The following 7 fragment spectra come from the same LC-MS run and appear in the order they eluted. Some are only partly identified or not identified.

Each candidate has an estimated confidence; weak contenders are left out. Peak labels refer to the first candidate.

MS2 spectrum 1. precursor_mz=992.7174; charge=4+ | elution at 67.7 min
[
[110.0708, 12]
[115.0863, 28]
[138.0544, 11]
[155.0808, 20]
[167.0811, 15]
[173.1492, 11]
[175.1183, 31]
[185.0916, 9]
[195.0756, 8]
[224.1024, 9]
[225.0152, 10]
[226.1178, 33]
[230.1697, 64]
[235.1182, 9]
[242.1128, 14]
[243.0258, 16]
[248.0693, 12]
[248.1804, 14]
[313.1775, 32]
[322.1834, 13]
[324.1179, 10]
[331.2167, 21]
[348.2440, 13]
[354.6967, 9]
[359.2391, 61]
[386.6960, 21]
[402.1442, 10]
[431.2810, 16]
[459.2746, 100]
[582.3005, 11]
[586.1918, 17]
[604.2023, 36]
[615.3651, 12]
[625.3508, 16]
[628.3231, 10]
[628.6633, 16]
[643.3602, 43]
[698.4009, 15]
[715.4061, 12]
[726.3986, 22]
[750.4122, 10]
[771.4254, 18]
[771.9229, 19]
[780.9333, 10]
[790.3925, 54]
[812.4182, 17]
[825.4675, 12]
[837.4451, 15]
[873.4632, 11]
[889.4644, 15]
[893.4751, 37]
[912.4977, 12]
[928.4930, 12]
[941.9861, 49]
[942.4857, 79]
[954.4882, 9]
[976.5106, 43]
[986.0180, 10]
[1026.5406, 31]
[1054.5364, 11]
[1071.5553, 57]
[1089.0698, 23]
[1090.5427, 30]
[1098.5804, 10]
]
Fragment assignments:
175.1183,y1
359.2391,y3
750.4122,y6
837.4451,y7
1071.5553,y9
893.4751,y13++
331.2167,b1
459.2746,b2
643.3602,b4
790.3925,b5
889.4644,b6
1090.5427,b8
1054.5364,y9-NH3
771.4254,y11-H2O++
771.9229,y11-NH3++
1089.0698,y17-H3PO4++
625.3508,b4-H2O
726.3986,b5-CH4SO
825.4675,b6-CH4SO
912.4977,b7-CH4SO
1026.5406,b8-CH4SO
431.2810,a2
615.3651,a4
155.0808,internal PG
167.0811,internal PS-H2O
185.0916,internal PS
224.1024,internal PGS-H2O
226.1178,internal QP
235.1182,internal PH
242.1128,internal PGS
248.0693,internal SC(+57.02)
402.1442,internal PGSC(+57.02)
604.2023,internal PGSC(+57.02)SD
110.0708,imm. H
230.1697,cleaved tag
Plausible peptides:
- (+229.16)-TQPSM(+15.99)VSNPGSC(+57.02)SDPQPS(+79.97)PEMK(+229.16)PHSYLDAIR | very likely, 85%
PTMs: a TMT 6/10/11-plex tag on the N-terminus, oxidation on M5, carbamidomethylation on C12, phosphorylation on S18 and a TMT 6/10/11-plex tag on K22
Chemical formula: C159[13C]8H266N43[15N]2O58PS3
Mass error: +1.2 ppm
Backbone bonds with an ion: 12 of 30
Organism: Homo sapiens

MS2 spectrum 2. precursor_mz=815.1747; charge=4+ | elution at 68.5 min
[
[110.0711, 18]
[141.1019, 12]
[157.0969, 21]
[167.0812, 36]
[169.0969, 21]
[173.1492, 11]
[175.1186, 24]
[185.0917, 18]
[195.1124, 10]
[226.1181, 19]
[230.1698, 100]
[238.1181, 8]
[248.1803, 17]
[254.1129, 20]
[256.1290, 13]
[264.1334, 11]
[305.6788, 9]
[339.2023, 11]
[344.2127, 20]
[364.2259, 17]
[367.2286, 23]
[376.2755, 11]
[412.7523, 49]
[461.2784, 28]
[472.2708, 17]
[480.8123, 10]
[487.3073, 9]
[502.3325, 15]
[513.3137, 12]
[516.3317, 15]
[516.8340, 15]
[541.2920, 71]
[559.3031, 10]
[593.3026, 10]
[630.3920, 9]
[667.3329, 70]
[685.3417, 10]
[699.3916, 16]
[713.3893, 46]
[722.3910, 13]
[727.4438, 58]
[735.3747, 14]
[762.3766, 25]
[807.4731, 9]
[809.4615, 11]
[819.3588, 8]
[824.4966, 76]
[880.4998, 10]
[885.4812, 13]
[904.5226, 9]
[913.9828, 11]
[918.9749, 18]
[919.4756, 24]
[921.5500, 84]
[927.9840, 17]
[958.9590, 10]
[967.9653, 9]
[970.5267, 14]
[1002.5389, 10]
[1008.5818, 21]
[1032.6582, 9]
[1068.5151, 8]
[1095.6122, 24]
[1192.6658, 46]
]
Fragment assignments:
175.1186,y1
502.3325,y4
630.3920,y5
727.4438,y6
364.2259,y6++
824.4966,y7
412.7523,y7++
921.5500,y8
461.2784,y8++
1008.5818,y9
1095.6122,y10
1192.6658,y11
344.2127,b1
472.2708,b2
762.3766,b9++
807.4731,y7-NH3
904.5226,y8-NH3
541.2920,b3-H3PO4
819.3588,b5-H2O
1068.5151,b8-H3PO4
713.3893,b9-H3PO4++
927.9840,b14-H3PO4++
967.9653,b14-H2O++
141.1019,internal PA-CO
157.0969,internal PS-CO
167.0812,internal PS-H2O
169.0969,internal PA
185.0917,internal PS
195.1124,internal PP
226.1181,internal PQ
238.1181,internal PAS-H2O
256.1290,internal PAS
339.2023,internal PQL
487.3073,internal EK(+229.16)
885.4812,internal PTEAEK(+229.16)
230.1698,cleaved tag
Plausible peptides:
- (+229.16)-NQS(+79.97)PTEAEK(+229.16)PASSSLPSSPPPQLLTR | very likely, 85%
- (+229.16)-NQSPT(+79.97)EAEK(+229.16)PASSSLPSSPPPQLLTR | long shot, 15%
The site of the modification is ambiguous.
PTMs: a TMT 6/10/11-plex tag on the N-terminus, phosphorylation on S3 and a TMT 6/10/11-plex tag on K9
Chemical formula: C132[13C]8H232N35[15N]2O49P
Mass error: -1.5 ppm
Backbone bonds with an ion: 12 of 25
Organism: Homo sapiens

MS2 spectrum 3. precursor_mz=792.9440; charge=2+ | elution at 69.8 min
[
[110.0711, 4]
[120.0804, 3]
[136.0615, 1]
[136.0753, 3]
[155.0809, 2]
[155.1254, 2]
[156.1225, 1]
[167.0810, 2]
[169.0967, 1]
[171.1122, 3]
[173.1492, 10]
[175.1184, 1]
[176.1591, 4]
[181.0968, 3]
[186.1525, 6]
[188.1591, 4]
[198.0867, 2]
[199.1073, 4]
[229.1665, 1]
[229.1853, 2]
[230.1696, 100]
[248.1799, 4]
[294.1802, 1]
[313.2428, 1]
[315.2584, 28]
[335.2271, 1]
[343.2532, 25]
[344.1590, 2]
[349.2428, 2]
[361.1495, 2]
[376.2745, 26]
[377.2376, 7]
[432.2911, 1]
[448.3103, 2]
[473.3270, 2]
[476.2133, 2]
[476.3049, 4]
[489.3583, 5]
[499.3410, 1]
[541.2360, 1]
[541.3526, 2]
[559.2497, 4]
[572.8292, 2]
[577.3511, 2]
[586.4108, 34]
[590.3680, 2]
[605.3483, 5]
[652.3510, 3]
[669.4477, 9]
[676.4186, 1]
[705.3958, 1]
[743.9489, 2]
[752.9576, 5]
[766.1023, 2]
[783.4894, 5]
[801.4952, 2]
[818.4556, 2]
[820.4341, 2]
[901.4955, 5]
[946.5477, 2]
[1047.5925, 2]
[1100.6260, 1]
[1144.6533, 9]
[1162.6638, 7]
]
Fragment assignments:
376.2745,y1
489.3583,y2
586.4108,y3
343.2532,b1
541.3526,b3
818.4556,b5
669.4477,y4-H3PO4
335.2271,y4-H3PO4++
783.4894,y5-H3PO4
946.5477,y6-H3PO4
1047.5925,y7-H3PO4
1144.6533,y8-H3PO4
572.8292,y8-H3PO4++
901.4955,b6-H3PO4
315.2584,a1
743.9489,prec-H3PO4++
171.1122,internal PT-CO
181.0968,internal PT-H2O
199.1073,internal PT
476.2133,internal PTYN
136.0753,imm. Y
230.1696,cleaved tag
Plausible peptides:
- (+229.16)-IPTYNT(+79.97)PLK(+229.16) | near certain, 99%
PTMs: a TMT 6/10/11-plex tag on the N-terminus, phosphorylation on T6 and a TMT 6/10/11-plex tag on K9
Chemical formula: C65[13C]8H120N13[15N]2O21P
Mass error: +0.3 ppm
Backbone bonds with an ion: 6 of 8
Organism: Homo sapiens

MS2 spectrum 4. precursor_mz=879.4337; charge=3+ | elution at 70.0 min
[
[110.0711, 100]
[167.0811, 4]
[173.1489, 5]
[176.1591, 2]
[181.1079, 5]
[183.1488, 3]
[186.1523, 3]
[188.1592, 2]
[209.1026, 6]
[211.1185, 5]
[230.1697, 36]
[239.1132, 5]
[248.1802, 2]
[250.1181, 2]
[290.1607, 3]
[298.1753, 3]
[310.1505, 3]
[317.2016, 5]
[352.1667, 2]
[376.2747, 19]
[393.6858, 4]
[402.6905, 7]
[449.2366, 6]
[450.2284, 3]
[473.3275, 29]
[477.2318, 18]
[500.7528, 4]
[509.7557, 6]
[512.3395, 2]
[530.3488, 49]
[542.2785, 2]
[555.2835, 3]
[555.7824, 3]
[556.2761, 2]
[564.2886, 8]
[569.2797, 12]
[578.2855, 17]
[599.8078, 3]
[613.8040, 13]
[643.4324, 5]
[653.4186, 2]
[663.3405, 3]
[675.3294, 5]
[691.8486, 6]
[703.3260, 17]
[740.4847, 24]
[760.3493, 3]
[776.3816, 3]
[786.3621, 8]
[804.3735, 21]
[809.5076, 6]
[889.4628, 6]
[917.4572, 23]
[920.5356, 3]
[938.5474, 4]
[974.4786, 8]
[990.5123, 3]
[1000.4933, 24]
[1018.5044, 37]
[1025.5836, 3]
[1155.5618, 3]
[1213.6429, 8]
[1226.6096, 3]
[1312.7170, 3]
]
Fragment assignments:
376.2747,y1
473.3275,y2
530.3488,y3
643.4324,y4
740.4847,y5
317.2016,b1
477.2318,b2
703.3260,b4
804.3735,b5
917.4572,b6
1018.5044,b7
1155.5618,b8
578.2855,b8++
1226.6096,b9
613.8040,b9++
663.3405,b10++
691.8486,b11++
512.3395,y3-H2O
809.5076,y6-H3PO4
938.5474,y7-H3PO4
509.7557,y7-H2O++
1025.5836,y8-H3PO4
1213.6429,y10-H3PO4
1312.7170,y11-H3PO4
556.2761,b3-H2O
786.3621,b5-H2O
1000.4933,b7-H2O
569.2797,b8-H2O++
449.2366,a2
675.3294,a4
776.3816,a5
889.4628,a6
990.5123,a7
181.1079,internal HA-CO
209.1026,internal HA
211.1185,internal TH-CO
239.1132,internal TH
310.1505,internal THA
542.2785,internal PETLT
110.0711,imm. H
230.1697,cleaved tag
Plausible peptides:
- (+229.16)-SC(+57.02)PETLTHAVGMSES(+79.97)PIGPK(+229.16) | near certain, 98%
PTMs: a TMT 6/10/11-plex tag on the N-terminus, carbamidomethylation on C2, phosphorylation on S15 and a TMT 6/10/11-plex tag on K20
Chemical formula: C104[13C]8H185N26[15N]2O38PS2
Mass error: -0.0 ppm
Backbone bonds with an ion: 15 of 19
Organism: Homo sapiens

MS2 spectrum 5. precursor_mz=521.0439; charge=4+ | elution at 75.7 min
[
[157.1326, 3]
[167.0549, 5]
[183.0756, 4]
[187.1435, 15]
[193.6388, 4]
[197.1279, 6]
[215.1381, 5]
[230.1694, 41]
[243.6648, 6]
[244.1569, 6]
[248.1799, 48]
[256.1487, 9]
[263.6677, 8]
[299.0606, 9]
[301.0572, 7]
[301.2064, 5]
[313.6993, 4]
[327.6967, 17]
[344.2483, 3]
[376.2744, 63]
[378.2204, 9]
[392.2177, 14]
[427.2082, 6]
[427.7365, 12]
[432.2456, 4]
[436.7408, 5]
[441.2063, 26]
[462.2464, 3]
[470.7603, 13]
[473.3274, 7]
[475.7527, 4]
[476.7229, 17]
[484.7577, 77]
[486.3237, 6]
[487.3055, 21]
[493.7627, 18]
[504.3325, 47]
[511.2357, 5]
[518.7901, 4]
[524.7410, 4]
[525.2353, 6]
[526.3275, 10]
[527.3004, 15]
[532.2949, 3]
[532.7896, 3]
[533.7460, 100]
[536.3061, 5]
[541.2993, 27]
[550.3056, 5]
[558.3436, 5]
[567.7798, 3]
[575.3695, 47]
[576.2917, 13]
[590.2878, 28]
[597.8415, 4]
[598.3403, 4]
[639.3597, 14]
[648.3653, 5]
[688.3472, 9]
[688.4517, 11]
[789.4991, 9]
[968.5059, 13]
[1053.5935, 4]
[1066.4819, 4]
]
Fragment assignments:
376.2744,y1
504.3325,y2
575.3695,y3
688.4517,y4
789.4991,y5
193.6388,b1++
441.2063,b5++
476.7229,b6++
1066.4819,b7
533.7460,b7++
590.2878,b8++
486.3237,y2-H2O
487.3055,y2-NH3
244.1569,y2-NH3++
558.3436,y3-NH3
526.3275,b3-H3PO4
263.6677,b3-H3PO4++
327.6967,b4-H3PO4++
392.2177,b5-H3PO4++
427.7365,b6-H3PO4++
968.5059,b7-H3PO4
484.7577,b7-H3PO4++
524.7410,b7-H2O++
525.2353,b7-NH3++
541.2993,b8-H3PO4++
597.8415,b9-H3PO4++
648.3653,b10-H3PO4++
688.3472,b10-H2O++
187.1435,internal LT-CO
197.1279,internal LT-H2O
215.1381,internal LT
230.1694,cleaved tag
598.3403,b9-H3PO4++ M+1
Plausible peptides:
- (+229.16)-RAS(+79.97)QEANLLTLAQK(+229.16) | near certain, 99%
PTMs: a TMT 6/10/11-plex tag on the N-terminus, phosphorylation on S3 and a TMT 6/10/11-plex tag on K14
Chemical formula: C81[13C]8H156N23[15N]2O29P
Mass error: +0.8 ppm
Backbone bonds with an ion: 10 of 13
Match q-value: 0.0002
Organism: Homo sapiens

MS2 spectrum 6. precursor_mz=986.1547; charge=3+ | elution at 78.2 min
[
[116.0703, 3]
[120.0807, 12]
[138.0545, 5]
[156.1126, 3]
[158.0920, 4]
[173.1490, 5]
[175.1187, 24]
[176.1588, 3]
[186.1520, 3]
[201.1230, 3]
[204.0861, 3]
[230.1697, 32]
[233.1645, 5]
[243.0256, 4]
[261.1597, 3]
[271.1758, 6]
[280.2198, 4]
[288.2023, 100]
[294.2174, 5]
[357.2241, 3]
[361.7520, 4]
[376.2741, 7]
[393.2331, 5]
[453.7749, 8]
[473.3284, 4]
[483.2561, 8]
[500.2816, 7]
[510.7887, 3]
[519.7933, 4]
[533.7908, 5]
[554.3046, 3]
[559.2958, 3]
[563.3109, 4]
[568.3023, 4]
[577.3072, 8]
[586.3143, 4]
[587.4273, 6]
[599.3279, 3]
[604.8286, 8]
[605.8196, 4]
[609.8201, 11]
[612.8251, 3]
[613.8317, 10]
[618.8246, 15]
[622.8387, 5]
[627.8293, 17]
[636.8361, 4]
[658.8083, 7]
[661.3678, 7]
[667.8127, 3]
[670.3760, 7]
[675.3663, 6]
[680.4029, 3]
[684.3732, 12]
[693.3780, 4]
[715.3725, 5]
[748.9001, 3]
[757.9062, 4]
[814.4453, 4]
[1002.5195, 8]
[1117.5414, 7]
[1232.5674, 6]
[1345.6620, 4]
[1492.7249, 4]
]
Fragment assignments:
175.1187,y1
288.2023,y2
587.4273,b1
294.2174,b1++
158.0920,y1-NH3
271.1758,y2-NH3
453.7749,b4-H3PO4++
533.7908,b5-H3PO4++
577.3072,b6-H3PO4++
627.8293,b7-H3PO4++
667.8127,b7-H2O++
684.3732,b8-H3PO4++
757.9062,b9-H3PO4++
814.4453,b10-H3PO4++
201.1230,internal TV
233.1645,internal IF-CO
261.1597,internal IF
120.0807,imm. F
230.1697,cleaved tag
Plausible peptides:
- (+229.16)-K(+229.16)YS(+79.97)SC(+57.02)STIFLDDSTVSQPNLR | toss-up, 55%
- (+229.16)-K(+229.16)YSS(+79.97)C(+57.02)STIFLDDSTVSQPNLR | toss-up, 40%
The site of the modification is ambiguous.
Organism: Homo sapiens

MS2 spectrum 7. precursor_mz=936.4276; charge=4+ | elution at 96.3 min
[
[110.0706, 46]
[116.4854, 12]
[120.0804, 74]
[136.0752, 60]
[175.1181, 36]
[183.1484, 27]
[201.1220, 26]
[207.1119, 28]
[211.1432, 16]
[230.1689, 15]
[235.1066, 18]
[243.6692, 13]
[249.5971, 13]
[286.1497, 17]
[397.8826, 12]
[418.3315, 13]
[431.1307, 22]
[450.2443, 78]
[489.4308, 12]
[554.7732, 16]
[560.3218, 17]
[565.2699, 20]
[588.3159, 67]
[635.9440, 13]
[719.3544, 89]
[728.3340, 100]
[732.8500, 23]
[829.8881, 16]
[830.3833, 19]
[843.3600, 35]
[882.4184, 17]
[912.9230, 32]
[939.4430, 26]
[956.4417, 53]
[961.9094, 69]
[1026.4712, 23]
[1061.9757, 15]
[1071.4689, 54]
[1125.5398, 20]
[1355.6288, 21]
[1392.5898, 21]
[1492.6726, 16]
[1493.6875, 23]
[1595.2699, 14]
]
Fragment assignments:
175.1181,y1
450.2443,y3
565.2699,y4
728.3340,y5
843.3600,y6
956.4417,y7
1071.4689,y8
1392.5898,y11
588.3159,b4
719.3544,b5
882.4184,b6
939.4430,b7
1026.4712,b8
1125.5398,b9
1355.6288,b11
286.1497,y2-NH3
829.8881,b14-H3PO4++
961.9094,b16-H2O++
560.3218,a4
183.1484,internal PL-CO
201.1220,internal VT
207.1119,internal SF-CO
211.1432,internal PL
235.1066,internal SF
110.0706,imm. H
120.0804,imm. F
136.0752,imm. Y
230.1689,cleaved tag
830.3833,b14-H3PO4++ M+1
Plausible peptides:
- (+229.16)-SAAEMYGSVTEHPS(+79.97)PSPLLSSSFDLDYDFQR | likely, 65%
- (+229.16)-SAAEMYGSVTEHPSPS(+79.97)PLLSSSFDLDYDFQR | long shot, 20%
- (+229.16)-SAAEMYGSVTEHPSPSPLLS(+79.97)SSFDLDYDFQR | long shot, 10%
The site of the modification is ambiguous.
Organism: Homo sapiens

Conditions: Organism(s): Homo sapiens. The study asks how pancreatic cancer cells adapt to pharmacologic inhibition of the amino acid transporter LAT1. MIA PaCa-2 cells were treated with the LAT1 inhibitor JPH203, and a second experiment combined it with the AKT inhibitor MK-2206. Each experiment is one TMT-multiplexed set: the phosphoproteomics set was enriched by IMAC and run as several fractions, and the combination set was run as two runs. Cell lysates digested, labelled with tandem mass tags, phosphopeptides enriched by immobilized metal affinity chromatography (stepwise elution fractions); LC-MS/MS on a Q Exactive with MS2-based TMT quantitation. The protease here was trypsin. The mass spectrometer used for acquisition was Q Exactive.